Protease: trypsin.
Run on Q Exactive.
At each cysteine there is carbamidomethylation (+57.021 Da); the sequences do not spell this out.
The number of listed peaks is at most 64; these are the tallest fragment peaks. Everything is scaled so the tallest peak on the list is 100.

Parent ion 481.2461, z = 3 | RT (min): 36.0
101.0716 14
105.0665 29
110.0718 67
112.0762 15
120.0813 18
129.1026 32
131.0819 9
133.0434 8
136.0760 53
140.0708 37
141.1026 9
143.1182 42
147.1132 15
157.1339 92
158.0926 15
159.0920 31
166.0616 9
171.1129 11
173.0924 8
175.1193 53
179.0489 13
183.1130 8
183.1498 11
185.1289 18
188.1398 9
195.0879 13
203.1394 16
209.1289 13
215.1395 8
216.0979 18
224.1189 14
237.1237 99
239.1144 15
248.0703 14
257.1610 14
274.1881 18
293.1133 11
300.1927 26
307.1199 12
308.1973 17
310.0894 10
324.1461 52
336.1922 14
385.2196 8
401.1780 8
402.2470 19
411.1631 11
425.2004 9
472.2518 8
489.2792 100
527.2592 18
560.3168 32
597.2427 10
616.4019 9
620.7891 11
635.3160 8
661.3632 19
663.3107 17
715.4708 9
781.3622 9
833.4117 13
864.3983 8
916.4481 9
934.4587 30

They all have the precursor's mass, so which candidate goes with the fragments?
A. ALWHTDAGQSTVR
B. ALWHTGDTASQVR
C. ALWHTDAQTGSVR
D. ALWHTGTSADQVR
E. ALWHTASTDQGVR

Choose B, ALWHTGDTASQVR.

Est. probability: 99%
Fragment matches:
mz,ion
489.2792,y4
157.1339,a2
110.0718,imm H
175.1193,y1
324.1461,WH internal
560.3168,y5
159.0920,imm W
934.4587,y9
661.3632,y6
402.2470,y3
527.2592,y10-H2O++
216.0979,SQ internal
274.1881,y2
185.1289,b2
239.1144,HT internal
158.0926,y1-NH3
257.1610,y2-NH3
101.0716,imm Q
833.4117,y8
620.7891,y11-NH3++
411.1631,HTGD internal
781.3622,b7
916.4481,y9-H2O
864.3983,b8-H2O
173.0924,TA internal
472.2518,y4-NH3
385.2196,y3-NH3